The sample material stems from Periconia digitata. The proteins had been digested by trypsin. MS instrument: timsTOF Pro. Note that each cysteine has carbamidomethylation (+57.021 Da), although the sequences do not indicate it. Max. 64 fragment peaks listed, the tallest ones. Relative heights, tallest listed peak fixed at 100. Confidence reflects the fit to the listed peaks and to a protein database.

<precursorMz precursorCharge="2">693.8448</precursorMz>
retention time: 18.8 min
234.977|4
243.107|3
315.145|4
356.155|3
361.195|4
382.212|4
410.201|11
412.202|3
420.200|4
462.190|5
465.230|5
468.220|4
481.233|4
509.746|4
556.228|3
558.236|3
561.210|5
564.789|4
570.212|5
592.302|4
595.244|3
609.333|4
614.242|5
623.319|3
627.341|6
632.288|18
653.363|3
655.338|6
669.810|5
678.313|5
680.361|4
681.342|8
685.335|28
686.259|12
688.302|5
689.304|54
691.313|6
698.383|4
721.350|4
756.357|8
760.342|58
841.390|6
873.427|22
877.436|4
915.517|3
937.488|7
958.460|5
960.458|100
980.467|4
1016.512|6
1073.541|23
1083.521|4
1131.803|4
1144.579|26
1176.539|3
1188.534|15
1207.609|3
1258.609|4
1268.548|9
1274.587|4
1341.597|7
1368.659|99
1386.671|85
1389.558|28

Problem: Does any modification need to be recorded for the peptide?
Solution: The answer is no.

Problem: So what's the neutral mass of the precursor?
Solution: It is 1385.675 Da, since (m/z − 1.00728) × 2 gives that value.

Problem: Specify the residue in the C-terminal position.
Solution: Lysine [K].

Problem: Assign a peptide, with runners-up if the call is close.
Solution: QNAISLAGPDSADK
ID confidence: almost certain

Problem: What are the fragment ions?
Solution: 960.458 y(10); 1386.671 prec; 760.342 y(8); 689.304 y(7); 685.335 prec-NH3(2+); 1144.579 y(12); 1073.541 y(11); 873.427 y(9); 632.288 y(6); 410.201 b(4)-NH3; 627.341 b(6); 1258.609 y(13); 698.383 b(7); 609.333 b(6)-H2O; 243.107 b(2)